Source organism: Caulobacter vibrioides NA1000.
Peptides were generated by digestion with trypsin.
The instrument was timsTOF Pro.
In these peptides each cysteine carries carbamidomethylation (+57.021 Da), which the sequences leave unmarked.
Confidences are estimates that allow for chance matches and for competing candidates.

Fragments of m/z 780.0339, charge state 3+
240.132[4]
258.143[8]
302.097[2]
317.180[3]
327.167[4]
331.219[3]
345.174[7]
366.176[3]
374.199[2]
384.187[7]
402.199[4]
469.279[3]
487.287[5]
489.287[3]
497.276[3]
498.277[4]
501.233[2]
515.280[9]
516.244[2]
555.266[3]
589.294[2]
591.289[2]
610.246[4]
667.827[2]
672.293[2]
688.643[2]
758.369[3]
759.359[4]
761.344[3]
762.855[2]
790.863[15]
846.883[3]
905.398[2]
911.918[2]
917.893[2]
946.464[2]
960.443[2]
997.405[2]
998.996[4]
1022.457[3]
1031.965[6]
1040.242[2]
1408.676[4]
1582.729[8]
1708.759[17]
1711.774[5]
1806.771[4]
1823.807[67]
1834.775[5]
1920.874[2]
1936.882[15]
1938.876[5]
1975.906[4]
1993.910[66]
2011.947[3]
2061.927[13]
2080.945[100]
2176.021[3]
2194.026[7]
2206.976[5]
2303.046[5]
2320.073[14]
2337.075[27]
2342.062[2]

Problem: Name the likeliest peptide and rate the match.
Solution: SGLSGLNEGDQ(deam)VAYELEEDRR
Probability: 0.95

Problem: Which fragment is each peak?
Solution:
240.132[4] [b3-H2O]
258.143[8] [b3]
302.097[2] [internal EGD]
317.180[3] [a4]
327.167[4] [b4-H2O]
331.219[3] [y2]
345.174[7] [b4]
366.176[3] [?]
374.199[2] [?]
384.187[7] [b5-H2O]
402.199[4] [b5]
469.279[3] [?]
487.287[5] [a6]
489.287[3] [?]
497.276[3] [b6-H2O]
498.277[4] [?]
501.233[2] [?]
515.280[9] [b6]
516.244[2] [?]
555.266[3] [y8++]
589.294[2] [?]
591.289[2] [?]
610.246[4] [?]
667.827[2] [?]
672.293[2] [?]
688.643[2] [?]
758.369[3] [b8]
759.359[4] [?]
761.344[3] [?]
762.855[2] [?]
790.863[15] [y13++]
846.883[3] [?]
905.398[2] [?]
911.918[2] [?]
917.893[2] [?]
946.464[2] [y7]
960.443[2] [y16-NH3++]
997.405[2] [?]
998.996[4] [?]
1022.457[3] [?]
1031.965[6] [y18-H2O++]
1040.242[2] [?]
1408.676[4] [y11]
1582.729[8] [?]
1708.759[17] [?]
1711.774[5] [?]
1806.771[4] [y15-NH3]
1823.807[67] [y15]
1834.775[5] [?]
1920.874[2] [?]
1936.882[15] [y16]
1938.876[5] [?]
1975.906[4] [y17-H2O]
1993.910[66] [y17]
2011.947[3] [?]
2061.927[13] [?]
2080.945[100] [y18]
2176.021[3] [y19-H2O]
2194.026[7] [y19]
2206.976[5] [?]
2303.046[5] [?]
2320.073[14] [?]
2337.075[27] [?]
2342.062[2] [?]

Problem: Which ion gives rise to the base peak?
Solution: At m/z 2080.945 the ion is y18, which denotes the last 18 residues (SGLNEGDQVAYELEEDRR), charge 1+.

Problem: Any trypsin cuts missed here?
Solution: Yes; the enzyme missed 1, after R20.

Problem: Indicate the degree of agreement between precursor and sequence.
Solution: Calc. m/z 780.0313, error +3.3 ppm.

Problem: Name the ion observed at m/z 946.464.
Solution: The ion y7 accounts for m/z 946.464: the last 7 residues (ELEEDRR), charge 1+.